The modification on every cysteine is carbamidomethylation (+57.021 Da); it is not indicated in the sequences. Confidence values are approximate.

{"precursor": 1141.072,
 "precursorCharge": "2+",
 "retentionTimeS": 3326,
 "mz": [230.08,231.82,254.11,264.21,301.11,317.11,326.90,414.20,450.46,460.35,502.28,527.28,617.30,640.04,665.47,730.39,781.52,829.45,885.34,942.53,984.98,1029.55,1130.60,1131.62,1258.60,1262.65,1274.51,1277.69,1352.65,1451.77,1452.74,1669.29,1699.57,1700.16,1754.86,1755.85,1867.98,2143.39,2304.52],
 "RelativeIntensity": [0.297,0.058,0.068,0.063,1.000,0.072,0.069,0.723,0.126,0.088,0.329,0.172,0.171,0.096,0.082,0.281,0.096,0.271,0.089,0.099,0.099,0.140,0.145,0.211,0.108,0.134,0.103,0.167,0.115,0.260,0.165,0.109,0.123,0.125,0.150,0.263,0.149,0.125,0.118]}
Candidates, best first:
- (+43.01)-DAAIIDSTSSFTSLVLDNVNR (prob. 90%)
PTMs: carbamylation on the N-terminus
Formula: C96H157N27O37
Calculated monoisotopic mass: 2280.1234 Da
Intensity explained: 63%
Backbone bonds with an ion: 12 of 20
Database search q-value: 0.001
Precursor neutral mass: 2280.129 Da
Residues the ladder does not order: D1-A2, D6-T8, T12-S13, N18-R21
Ions assigned: b2 at 230.08, b3 at 301.11, b4 at 414.20, y4 at 502.28, b5 at 527.28, y5 at 617.30, y6 at 730.39, y7 at 829.45, y8 at 942.53, y10 at 1130.60, y11 at 1277.69, y13 at 1451.77, y16 at 1754.86, y16 iso1 at 1755.85, y17 at 1867.98

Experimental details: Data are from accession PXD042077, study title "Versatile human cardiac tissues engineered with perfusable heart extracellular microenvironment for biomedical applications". Organism(s): Sus scrofa domesticus. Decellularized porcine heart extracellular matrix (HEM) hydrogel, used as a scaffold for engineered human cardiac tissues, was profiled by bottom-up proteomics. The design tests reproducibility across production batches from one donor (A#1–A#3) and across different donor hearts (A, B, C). Sample conditions: material: decellularized heart extracellular matrix hydrogel. Digest: trypsin. Fragmentation by HCD; spectra measured on Q Exactive HF.